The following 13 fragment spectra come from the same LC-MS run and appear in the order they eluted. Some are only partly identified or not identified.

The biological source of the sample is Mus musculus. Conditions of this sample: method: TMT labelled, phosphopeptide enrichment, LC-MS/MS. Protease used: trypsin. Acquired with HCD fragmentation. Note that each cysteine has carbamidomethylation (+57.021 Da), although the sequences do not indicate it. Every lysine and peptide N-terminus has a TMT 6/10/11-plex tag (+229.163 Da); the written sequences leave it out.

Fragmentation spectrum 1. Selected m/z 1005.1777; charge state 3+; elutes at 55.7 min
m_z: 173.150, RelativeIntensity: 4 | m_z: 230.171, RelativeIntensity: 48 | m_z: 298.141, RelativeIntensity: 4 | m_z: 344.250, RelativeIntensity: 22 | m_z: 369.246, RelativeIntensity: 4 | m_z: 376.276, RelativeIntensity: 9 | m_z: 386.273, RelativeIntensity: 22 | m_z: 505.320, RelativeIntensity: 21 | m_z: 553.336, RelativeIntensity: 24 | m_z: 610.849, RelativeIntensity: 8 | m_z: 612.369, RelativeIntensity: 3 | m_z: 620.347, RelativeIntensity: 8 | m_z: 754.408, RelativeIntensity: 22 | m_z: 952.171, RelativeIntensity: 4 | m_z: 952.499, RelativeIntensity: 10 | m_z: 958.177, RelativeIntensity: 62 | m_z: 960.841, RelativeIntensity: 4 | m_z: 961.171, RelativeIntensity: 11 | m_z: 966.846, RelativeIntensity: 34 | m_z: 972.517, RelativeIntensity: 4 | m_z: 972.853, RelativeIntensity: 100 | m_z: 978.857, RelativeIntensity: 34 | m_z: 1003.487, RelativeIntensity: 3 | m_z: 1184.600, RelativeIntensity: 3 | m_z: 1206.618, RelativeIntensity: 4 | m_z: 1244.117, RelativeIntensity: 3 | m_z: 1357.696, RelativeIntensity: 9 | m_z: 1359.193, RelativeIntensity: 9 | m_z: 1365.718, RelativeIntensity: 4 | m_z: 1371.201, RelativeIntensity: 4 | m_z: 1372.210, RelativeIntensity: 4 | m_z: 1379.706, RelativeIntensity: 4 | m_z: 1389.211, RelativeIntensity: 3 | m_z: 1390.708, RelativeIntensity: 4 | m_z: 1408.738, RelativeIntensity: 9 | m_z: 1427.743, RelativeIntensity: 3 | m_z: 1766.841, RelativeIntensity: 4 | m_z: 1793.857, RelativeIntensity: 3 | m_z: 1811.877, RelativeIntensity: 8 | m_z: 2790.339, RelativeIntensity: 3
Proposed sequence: RPEAVQNTS(ph)VDASEDQKDEK 55%; else RPEAVQNT(ph)SVDASEDQKDEK 35%
The doubt is over which residue is modified.
Assignments (first sequence):
y1 376.28
y2 505.32
y3 620.35
y5++ 553.34
y6++ 610.85
y9++ 754.41
b1 386.27
b3 612.37
b11-H3PO4 1408.74
parent-H3PO4+++ 972.52
internal PEA 298.14
cleaved tag 230.17

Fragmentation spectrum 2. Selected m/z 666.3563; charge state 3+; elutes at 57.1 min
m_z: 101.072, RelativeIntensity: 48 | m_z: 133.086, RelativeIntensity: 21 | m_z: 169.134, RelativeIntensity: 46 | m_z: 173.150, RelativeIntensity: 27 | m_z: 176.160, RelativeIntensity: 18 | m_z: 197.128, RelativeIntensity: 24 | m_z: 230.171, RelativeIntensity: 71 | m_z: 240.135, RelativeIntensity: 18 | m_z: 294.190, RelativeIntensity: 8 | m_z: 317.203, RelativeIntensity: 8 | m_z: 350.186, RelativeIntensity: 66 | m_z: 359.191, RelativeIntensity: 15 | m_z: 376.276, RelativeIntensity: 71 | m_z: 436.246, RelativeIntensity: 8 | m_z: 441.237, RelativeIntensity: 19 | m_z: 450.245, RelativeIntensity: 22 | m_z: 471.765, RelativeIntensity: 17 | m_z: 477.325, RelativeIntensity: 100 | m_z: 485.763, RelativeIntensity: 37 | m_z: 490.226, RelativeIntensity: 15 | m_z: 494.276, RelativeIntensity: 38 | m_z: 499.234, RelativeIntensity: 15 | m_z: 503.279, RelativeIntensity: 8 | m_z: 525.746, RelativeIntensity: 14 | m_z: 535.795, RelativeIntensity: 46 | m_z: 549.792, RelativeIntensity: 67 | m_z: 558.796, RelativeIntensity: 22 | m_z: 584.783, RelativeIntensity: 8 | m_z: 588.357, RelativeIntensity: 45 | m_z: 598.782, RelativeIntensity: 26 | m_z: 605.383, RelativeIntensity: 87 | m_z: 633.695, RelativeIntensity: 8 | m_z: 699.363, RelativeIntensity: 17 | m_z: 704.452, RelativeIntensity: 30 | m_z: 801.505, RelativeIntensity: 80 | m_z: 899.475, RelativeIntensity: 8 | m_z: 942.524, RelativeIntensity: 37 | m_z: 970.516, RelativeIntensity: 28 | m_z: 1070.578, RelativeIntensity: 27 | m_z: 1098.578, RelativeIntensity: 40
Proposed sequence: SREDLS(ph)AQPVQTK 85%; else S(ph)REDLSAQPVQTK 15%
The doubt is over which residue is modified.
Bond coverage: 8 of 12
Taxon: Mus musculus
Assignments (first sequence):
y1 376.28
y2 477.33
y3 605.38
y4 704.45
y5 801.51
b1 317.20
b4++ 359.19
b6++ 499.23
b8++ 598.78
y3-NH3 588.36
y3-H2O++ 294.19
b4-H2O 699.36
b4-H2O++ 350.19
b6-H3PO4 899.48
b6-H3PO4++ 450.25
b6-H2O++ 490.23
b7-H3PO4 970.52
b7-H3PO4++ 485.76
b7-H2O++ 525.75
b8-H3PO4 1098.58
b8-H3PO4++ 549.79
parent-H3PO4+++ 633.70
internal PV-CO 169.13
internal PV 197.13
imm Q 101.07
cleaved tag 230.17

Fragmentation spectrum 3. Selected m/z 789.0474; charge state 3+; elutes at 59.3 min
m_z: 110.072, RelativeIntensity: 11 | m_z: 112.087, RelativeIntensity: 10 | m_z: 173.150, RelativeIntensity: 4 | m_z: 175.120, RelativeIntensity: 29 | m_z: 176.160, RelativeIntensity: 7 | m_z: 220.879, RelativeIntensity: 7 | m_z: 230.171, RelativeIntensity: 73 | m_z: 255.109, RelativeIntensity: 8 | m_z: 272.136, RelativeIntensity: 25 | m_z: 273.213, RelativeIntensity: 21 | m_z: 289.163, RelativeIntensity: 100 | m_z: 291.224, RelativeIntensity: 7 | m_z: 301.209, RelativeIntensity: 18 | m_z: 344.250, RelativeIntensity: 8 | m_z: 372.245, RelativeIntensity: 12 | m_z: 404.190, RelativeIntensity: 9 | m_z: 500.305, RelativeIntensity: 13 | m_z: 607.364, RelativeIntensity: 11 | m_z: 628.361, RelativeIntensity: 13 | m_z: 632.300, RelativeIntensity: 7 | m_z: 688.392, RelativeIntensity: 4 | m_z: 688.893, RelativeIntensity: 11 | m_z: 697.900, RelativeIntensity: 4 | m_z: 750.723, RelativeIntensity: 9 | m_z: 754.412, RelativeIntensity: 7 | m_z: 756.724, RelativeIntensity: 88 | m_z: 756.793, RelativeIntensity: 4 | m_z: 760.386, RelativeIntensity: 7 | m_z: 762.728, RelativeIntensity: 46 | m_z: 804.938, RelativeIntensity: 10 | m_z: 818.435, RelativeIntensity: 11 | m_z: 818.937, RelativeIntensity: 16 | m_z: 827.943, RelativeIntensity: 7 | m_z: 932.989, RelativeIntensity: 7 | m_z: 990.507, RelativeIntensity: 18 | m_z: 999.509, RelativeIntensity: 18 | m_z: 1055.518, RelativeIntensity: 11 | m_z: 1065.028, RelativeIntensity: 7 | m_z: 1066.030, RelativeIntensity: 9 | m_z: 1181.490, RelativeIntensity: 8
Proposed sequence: AAQQTKGS(ph)YMEVEDNR 85%; else AAQQT(ph)KGSYMEVEDNR 15%
The doubt is over which residue is modified.
Bond coverage: 8 of 15
Taxon: Mus musculus
Assignments (first sequence):
y1 175.12
y2 289.16
y3 404.19
y5 632.30
b1 301.21
b2 372.25
b3 500.31
b4 628.36
y2-NH3 272.14
y10-H3PO4 1181.49
b9-H3PO4++ 688.39
b11-H3PO4++ 818.44
a1 273.21
a2 344.25
imm R-NH3 112.09
cleaved tag 230.17
b11-H3PO4++ isotope 818.94

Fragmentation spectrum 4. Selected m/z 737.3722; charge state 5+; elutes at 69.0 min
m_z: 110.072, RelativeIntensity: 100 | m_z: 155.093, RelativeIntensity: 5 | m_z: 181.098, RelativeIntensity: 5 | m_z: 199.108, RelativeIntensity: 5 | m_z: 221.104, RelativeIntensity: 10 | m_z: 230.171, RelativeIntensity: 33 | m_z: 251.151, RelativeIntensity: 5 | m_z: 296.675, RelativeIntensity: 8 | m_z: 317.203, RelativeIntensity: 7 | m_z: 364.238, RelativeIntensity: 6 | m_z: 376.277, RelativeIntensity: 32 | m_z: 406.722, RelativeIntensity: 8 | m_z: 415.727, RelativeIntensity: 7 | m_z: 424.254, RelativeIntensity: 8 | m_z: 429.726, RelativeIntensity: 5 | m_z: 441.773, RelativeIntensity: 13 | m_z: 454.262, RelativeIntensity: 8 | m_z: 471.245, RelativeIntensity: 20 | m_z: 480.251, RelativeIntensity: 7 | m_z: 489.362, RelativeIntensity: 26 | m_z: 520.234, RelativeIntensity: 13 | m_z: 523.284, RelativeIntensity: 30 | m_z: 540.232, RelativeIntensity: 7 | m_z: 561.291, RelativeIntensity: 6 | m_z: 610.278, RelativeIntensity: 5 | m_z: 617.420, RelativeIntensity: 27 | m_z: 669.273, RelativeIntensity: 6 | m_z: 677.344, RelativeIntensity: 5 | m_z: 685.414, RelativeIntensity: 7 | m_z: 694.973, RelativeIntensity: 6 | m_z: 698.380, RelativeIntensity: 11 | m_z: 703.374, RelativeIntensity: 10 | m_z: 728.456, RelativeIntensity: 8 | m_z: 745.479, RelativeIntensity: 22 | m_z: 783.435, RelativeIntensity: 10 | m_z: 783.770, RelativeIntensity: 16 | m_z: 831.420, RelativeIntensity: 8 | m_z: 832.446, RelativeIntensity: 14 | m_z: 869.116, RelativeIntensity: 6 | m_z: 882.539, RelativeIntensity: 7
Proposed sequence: SHS(ph)PTHT(ph)PTPETKPPTEDELHQQIK 45%; else SHS(ph)PTHTPT(ph)PETKPPTEDELHQQIK 35%; else SHS(ph)PTHTPTPET(ph)KPPTEDELHQQIK 10%
The doubt is over which residue is modified.
Taxon: Mus musculus
Assignments (first sequence):
y1 376.28
y2 489.36
y3 617.42
y4 745.48
y5 882.54
y5++ 441.77
y12++ 832.45
y16+++ 783.44
b1 317.20
b2 454.26
y4-NH3 728.46
b3-H3PO4 523.28
b6-H3PO4++ 429.73
b7-H3PO4++ 520.23
internal PT-H2O 181.10
internal PT 199.11
internal LH 251.15
internal PPTED 540.23
internal PPTEDE 669.27
internal PETK 685.41
imm H 110.07
cleaved tag 230.17
y16+++ isotope 783.77

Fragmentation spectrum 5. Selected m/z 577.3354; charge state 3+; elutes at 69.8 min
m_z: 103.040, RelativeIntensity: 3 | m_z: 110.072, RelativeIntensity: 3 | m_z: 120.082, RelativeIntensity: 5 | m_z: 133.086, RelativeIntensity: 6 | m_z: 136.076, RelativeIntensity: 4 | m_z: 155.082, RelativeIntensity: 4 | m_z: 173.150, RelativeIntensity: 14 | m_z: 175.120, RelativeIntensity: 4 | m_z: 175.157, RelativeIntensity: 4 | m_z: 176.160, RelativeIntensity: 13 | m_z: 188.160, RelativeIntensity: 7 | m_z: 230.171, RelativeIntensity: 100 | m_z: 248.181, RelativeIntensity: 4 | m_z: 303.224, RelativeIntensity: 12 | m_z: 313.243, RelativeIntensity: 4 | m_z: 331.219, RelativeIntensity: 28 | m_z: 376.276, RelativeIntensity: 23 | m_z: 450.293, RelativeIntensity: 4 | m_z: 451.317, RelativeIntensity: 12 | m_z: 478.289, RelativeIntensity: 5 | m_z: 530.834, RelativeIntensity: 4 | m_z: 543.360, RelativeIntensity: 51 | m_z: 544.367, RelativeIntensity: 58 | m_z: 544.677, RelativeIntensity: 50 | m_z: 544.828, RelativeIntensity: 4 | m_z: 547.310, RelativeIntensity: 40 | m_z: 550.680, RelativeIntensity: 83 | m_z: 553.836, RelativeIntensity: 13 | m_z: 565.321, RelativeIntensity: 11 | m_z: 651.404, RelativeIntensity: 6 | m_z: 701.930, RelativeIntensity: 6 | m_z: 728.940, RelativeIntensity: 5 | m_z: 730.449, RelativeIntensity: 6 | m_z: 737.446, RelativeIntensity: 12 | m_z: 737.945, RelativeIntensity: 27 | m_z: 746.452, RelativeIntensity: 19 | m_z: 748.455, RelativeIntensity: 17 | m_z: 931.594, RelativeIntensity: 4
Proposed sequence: TFS(ph)PSKPAK 98%
Bond coverage: 6 of 8
Taxon: Mus musculus
Assignments:
y1 376.28
y3 544.37
y4++ 451.32
y6++ 543.36
b1 331.22
b2 478.29
y8-H3PO4++ 651.40
b3-H3PO4 547.31
b6-H3PO4++ 544.83
a1 303.22
a2 450.29
parent-H3PO4+++ 544.68
imm F 120.08
cleaved tag 230.17

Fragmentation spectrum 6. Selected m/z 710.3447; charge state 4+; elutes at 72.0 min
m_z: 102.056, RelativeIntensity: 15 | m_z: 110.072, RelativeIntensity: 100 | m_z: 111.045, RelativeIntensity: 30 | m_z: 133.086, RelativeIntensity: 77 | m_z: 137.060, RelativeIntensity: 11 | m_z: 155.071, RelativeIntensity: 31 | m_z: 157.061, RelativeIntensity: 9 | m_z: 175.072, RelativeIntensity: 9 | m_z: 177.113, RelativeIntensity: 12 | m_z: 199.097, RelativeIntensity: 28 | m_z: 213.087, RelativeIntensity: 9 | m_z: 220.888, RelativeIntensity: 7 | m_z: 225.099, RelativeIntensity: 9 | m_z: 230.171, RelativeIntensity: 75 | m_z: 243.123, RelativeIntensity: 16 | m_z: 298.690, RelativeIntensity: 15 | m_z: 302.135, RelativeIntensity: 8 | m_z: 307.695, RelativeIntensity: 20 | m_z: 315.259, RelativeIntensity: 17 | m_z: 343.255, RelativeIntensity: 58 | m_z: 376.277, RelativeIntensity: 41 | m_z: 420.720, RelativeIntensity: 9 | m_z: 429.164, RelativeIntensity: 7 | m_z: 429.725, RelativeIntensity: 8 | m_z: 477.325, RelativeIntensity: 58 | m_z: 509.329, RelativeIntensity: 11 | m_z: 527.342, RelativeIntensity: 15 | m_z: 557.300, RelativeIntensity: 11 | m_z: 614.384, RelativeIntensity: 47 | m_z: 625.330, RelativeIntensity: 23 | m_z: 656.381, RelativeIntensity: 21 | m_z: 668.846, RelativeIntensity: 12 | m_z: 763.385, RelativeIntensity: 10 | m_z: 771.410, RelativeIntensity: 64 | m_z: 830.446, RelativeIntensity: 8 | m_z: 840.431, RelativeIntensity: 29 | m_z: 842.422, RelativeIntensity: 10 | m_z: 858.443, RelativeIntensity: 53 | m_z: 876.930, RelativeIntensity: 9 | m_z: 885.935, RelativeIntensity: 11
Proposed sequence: LPSEDSLSSASTSHS(ph)ENSVHTK 55%; else LPSEDSLSSASTSHSENS(ph)VHTK 30%
The doubt is over which residue is modified.
Taxon: Mus musculus
Assignments (first sequence):
y1 376.28
y2 477.33
y3 614.38
y3++ 307.70
b1 343.26
b3 527.34
b4 656.38
b5 771.41
b6 858.44
y3-H2O++ 298.69
y9-H3PO4++ 625.33
y10-H3PO4++ 668.85
b3-H2O 509.33
b6-H2O 840.43
a1 315.26
a6 830.45
internal SS-H2O 157.06
internal SS 175.07
internal SH 225.10
internal PSED 429.16
imm E 102.06
imm H 110.07
cleaved tag 230.17

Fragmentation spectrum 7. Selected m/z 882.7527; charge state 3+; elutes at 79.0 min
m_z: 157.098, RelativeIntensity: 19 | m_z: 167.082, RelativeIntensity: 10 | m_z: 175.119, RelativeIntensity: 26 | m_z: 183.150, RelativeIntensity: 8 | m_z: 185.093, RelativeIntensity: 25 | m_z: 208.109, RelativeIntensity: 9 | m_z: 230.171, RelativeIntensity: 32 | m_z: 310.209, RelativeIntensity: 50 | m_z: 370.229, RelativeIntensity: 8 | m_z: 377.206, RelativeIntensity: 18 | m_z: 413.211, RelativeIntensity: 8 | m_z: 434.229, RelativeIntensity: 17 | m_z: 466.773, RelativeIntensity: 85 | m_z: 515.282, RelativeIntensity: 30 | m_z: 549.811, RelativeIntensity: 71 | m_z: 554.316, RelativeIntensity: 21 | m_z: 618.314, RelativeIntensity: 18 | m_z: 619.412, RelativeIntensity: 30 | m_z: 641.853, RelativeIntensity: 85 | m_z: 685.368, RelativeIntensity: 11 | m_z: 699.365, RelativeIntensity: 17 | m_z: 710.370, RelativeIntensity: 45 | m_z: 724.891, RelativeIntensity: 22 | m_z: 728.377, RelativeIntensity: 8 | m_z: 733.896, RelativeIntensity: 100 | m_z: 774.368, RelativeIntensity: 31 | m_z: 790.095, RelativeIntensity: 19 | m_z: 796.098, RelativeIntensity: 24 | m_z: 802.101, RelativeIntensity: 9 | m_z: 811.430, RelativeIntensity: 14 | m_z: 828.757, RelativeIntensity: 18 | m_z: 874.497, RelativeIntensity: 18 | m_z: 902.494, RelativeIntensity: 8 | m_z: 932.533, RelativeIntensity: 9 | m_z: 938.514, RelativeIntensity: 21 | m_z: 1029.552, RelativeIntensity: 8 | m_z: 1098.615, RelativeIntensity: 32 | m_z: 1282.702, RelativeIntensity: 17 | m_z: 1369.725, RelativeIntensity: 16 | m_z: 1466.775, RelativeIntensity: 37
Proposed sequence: M(ox)GPSSS(ph)PIPSPSPS(ph)PTDSKR 50%; else M(ox)GPSSS(ph)PIPSPS(ph)PSPTDSKR 20%; else M(ox)GPSS(ph)SPIPSPSPS(ph)PTDSKR 20%; else M(ox)GPSS(ph)SPIPSPS(ph)PSPTDSKR 5%
The doubt is over which residue is modified.
Taxon: Mus musculus
Assignments (first sequence):
y1 175.12
y3 619.41
y3++ 310.21
y6 932.53
y6++ 466.77
b1 377.21
b2 434.23
b4 618.31
y8-H3PO4 1098.62
y8-H3PO4++ 549.81
y10-H3PO4 1282.70
y10-H3PO4++ 641.85
y11-H3PO4 1369.73
y11-H3PO4++ 685.37
y12-H3PO4 1466.78
y12-H3PO4++ 733.90
b2-CH4SO 370.23
b4-CH4SO 554.32
b6-H3PO4 774.37
internal PS-CO 157.10
internal PS-H2O 167.08
internal PS 185.09
cleaved tag 230.17

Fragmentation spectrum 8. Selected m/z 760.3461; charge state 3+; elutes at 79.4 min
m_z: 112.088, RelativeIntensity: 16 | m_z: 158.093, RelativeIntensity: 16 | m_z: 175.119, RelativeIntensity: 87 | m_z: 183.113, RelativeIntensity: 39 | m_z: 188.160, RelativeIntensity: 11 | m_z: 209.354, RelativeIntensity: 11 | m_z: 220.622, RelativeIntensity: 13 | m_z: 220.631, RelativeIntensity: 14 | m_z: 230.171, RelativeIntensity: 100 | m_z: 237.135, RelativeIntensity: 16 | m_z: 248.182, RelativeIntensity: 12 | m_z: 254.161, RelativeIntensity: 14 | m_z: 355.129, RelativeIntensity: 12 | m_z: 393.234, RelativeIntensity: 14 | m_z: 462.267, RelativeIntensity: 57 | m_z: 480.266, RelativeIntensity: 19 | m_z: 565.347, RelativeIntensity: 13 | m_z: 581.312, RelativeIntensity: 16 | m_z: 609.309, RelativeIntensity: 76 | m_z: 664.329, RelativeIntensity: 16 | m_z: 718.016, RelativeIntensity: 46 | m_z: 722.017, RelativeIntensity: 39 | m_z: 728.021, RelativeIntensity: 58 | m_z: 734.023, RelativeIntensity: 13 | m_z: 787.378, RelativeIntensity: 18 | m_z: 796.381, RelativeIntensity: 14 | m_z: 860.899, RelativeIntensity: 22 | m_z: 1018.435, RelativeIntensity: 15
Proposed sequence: YSEPRPWSS(ph)TDSDSSLR 35%; else YSEPRPWSST(ph)DSDSSLR 25%; else YSEPRPWS(ph)STDSDSSLR 25%
The doubt is over which residue is modified.
Taxon: Mus musculus
Assignments (first sequence):
y1 175.12
y4 462.27
y6 664.33
b1 393.23
b2 480.27
b3 609.31
y1-NH3 158.09
a3 581.31
imm R-NH3 112.09
cleaved tag 230.17

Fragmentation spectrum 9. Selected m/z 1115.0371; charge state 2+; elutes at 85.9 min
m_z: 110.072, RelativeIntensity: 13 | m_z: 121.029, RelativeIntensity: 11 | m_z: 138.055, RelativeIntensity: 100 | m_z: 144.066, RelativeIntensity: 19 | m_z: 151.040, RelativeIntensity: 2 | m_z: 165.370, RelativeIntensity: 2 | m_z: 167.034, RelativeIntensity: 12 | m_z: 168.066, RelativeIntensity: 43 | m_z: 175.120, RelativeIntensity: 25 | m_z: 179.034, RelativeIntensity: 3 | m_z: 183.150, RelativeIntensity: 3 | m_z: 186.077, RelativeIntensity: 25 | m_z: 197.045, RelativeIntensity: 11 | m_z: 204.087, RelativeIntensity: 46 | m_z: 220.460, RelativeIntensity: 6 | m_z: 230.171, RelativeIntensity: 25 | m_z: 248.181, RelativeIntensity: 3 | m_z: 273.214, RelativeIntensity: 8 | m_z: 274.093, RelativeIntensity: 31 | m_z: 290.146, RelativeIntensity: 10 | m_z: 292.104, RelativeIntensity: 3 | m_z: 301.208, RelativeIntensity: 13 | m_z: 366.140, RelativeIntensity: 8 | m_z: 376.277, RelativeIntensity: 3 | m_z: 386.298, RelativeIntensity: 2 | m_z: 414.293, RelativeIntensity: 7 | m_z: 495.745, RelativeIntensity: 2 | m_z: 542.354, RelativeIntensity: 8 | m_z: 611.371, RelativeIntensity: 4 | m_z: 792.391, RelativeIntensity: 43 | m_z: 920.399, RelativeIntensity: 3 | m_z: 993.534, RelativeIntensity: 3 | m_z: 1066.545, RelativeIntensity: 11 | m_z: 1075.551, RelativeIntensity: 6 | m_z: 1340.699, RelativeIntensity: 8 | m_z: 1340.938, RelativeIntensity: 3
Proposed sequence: ALQS(ph)PEHHIDPIYEDR 90%
Bond coverage: 6 of 15
Taxon: Mus musculus
Assignments:
y1 175.12
y2 290.15
y6 792.39
b1 301.21
b2 414.29
b3 542.35
b4-H3PO4 611.37
a1 273.21
a2 386.30
imm H 110.07
cleaved tag 230.17

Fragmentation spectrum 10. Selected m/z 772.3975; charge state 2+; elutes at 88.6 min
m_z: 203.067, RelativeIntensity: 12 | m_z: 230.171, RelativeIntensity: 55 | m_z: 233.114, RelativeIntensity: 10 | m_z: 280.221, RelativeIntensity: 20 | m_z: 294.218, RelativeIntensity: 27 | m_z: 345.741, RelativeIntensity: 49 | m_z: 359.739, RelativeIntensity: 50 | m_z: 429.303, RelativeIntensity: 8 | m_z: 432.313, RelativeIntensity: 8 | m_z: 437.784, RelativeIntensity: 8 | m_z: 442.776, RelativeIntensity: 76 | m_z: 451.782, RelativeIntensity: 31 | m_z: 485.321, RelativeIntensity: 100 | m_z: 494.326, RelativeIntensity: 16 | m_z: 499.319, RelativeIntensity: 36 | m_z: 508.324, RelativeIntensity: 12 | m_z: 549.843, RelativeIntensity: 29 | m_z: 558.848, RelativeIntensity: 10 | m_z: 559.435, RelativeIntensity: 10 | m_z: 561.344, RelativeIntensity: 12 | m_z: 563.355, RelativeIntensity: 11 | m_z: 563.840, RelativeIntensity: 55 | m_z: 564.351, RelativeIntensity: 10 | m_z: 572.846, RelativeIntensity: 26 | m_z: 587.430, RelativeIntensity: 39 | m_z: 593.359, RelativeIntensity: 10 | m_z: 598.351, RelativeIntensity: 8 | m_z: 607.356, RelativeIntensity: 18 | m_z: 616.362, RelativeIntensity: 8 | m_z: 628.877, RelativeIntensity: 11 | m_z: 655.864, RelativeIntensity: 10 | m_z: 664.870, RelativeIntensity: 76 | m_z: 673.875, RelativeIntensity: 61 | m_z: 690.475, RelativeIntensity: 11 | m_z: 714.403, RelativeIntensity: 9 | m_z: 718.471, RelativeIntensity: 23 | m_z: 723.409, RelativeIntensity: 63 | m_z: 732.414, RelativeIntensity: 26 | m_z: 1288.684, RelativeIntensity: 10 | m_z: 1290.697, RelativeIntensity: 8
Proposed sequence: KMPSIES(ph)DV 90%; else KMPS(ph)IESDV 5%
The doubt is over which residue is modified.
Bond coverage: 6 of 8
Taxon: Mus musculus
Assignments (first sequence):
y2 233.11
b1 587.43
b2 718.47
b4++ 451.78
b5++ 508.32
b6++ 572.85
b4-H2O++ 442.78
b5-H2O++ 499.32
b6-H2O++ 563.84
b7-H3PO4++ 607.36
b8-H3PO4++ 664.87
a1 559.44
a2 690.48
parent-H3PO4++ 723.41
cleaved tag 230.17

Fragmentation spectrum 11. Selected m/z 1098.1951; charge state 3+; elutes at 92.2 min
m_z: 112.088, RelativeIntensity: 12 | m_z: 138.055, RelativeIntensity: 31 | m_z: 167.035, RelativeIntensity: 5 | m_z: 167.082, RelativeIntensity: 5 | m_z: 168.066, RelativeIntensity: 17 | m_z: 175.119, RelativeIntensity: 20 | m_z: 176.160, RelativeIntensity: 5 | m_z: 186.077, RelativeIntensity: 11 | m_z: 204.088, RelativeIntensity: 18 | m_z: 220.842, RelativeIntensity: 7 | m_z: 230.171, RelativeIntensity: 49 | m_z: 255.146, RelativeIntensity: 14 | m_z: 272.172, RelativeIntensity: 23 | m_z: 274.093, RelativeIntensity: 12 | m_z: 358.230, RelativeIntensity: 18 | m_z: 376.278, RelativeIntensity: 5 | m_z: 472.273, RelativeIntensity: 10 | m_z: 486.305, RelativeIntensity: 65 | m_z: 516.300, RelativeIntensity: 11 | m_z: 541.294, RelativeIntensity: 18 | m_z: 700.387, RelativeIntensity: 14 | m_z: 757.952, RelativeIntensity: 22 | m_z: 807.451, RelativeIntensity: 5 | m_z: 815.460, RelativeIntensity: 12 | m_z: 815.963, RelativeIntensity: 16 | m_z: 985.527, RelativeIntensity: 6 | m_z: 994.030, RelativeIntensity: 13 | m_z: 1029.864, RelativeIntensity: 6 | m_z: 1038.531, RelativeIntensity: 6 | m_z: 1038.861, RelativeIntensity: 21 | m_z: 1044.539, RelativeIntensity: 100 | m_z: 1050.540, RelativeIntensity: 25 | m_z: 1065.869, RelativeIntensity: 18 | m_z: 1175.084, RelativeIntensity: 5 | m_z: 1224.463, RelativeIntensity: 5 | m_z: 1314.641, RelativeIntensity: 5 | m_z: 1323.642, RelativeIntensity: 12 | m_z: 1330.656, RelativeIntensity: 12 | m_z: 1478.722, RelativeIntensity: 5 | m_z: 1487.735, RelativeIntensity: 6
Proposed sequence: QNS(ph)LEYM(ox)DQNDDRLKSEADTLPR 80%; else QNSLEY(ph)M(ox)DQNDDRLKSEADTLPR 10%
The doubt is over which residue is modified.
Taxon: Mus musculus
Assignments (first sequence):
y1 175.12
y2 272.17
y4 486.31
y11++ 757.95
y12++ 815.46
y15++ 994.03
b1 358.23
b2 472.27
y2-NH3 255.15
b3-H3PO4 541.29
imm R-NH3 112.09
cleaved tag 230.17
y12++ isotope 815.96

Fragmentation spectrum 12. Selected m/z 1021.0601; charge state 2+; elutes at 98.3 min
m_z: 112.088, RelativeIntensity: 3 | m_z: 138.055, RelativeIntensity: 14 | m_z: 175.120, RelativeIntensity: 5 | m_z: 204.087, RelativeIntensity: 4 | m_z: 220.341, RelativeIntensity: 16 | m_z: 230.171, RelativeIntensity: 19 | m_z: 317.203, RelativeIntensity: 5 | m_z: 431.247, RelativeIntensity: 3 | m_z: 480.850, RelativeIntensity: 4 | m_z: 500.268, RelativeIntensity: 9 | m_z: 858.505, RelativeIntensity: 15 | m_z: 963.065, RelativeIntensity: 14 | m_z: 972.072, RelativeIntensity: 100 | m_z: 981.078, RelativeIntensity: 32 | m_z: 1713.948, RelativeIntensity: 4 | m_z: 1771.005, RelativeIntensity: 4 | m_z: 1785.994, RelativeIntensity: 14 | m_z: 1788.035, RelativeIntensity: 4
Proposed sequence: SNS(ph)VEKPVSSLLSR 90%
Bond coverage: 4 of 13
Taxon: Mus musculus
Assignments:
y1 175.12
y8 858.51
b1 317.20
b2 431.25
b3-H3PO4 500.27
parent-H3PO4++ 972.07
imm R-NH3 112.09
cleaved tag 230.17

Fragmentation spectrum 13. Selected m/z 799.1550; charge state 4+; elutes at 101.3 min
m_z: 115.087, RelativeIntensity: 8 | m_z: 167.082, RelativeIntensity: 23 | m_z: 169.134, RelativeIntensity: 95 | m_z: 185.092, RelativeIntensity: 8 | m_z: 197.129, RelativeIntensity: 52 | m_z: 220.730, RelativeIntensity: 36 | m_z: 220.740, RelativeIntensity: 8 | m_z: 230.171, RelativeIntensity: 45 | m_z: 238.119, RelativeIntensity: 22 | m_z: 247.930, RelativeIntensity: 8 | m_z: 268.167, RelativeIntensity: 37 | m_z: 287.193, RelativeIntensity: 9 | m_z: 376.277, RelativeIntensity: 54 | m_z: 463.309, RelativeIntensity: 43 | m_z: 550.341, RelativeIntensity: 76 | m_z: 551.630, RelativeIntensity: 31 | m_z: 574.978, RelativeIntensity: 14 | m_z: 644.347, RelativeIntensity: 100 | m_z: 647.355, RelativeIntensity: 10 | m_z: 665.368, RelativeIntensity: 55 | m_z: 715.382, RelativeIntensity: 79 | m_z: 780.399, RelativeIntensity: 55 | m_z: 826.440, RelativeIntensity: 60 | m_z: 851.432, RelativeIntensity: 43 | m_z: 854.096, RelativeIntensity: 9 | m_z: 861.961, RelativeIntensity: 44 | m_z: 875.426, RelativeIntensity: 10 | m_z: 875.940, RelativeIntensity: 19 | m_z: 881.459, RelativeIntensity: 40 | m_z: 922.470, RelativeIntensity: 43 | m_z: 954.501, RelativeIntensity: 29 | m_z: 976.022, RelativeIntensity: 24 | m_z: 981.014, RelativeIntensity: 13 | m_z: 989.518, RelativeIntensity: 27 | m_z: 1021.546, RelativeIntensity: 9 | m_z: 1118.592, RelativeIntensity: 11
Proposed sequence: GLEDAPS(ph)PSKGGDAPSAPVAADDSSK 95%
Bond coverage: 13 of 25
Taxon: Mus musculus
Assignments:
y1 376.28
y2 463.31
y3 550.34
y4 665.37
y5 780.40
y6 851.43
y7 922.47
y8 1021.55
y9 1118.59
b1 287.19
b4 644.35
b5 715.38
b13++ 875.43
y4-H2O 647.36
b7-H3PO4 881.46
b13-H3PO4++ 826.44
b14-H3PO4++ 861.96
b17-H3PO4++ 989.52
internal PS-H2O 167.08
internal PV-CO 169.13
internal PS 185.09
internal PV 197.13
internal APV 268.17
cleaved tag 230.17